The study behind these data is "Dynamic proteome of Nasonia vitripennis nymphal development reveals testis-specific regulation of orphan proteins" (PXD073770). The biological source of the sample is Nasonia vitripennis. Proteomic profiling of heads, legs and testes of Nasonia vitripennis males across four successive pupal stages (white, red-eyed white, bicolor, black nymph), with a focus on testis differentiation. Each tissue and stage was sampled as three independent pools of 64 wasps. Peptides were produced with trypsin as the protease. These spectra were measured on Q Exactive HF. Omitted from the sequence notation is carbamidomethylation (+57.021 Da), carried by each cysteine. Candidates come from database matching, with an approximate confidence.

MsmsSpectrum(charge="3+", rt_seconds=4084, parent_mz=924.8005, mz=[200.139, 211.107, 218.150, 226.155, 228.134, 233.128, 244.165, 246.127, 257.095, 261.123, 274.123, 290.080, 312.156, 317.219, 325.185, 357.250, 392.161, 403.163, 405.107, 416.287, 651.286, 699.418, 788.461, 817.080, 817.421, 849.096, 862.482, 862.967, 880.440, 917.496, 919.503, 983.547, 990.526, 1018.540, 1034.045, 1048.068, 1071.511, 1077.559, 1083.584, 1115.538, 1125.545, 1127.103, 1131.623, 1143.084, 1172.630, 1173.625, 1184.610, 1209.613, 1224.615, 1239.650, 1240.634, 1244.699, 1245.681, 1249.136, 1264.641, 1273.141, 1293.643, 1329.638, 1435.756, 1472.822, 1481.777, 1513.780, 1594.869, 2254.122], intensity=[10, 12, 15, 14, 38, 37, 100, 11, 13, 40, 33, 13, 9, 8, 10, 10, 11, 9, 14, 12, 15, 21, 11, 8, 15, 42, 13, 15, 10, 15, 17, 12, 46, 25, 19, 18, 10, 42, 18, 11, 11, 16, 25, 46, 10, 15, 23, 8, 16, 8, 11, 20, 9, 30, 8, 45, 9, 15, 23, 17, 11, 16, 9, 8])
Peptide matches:
1. INPYMSSPCHIEVILTEKEDVVAK (almost certain, 99%)
Precursor error: -2.8 ppm | Share of listed intensity explained: 42% | Backbone bonds with an ion: 15 of 23 | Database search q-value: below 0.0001 | Protein's organism: Nasonia vitripennis | Observed mass: 2771.380 Da
Ion assignments: 200.14: a2, 211.11: b2-NH3, 218.15: y2, 228.13: b2, 317.22: y3, 325.19: b3, 392.16: PYM internal, 403.16: MSSP internal, 416.29: y4, 788.46: y7, 849.10: y22+++, 917.50: y8, 990.53: y17++, 1018.54: y9, 1034.05: y18++, 1077.56: y19++, 1131.62: y10, 1143.08: y20++, 1224.62: y21++, 1244.70: y11, 1264.64: y22-NH3++, 1273.14: y22++, 1472.82: y13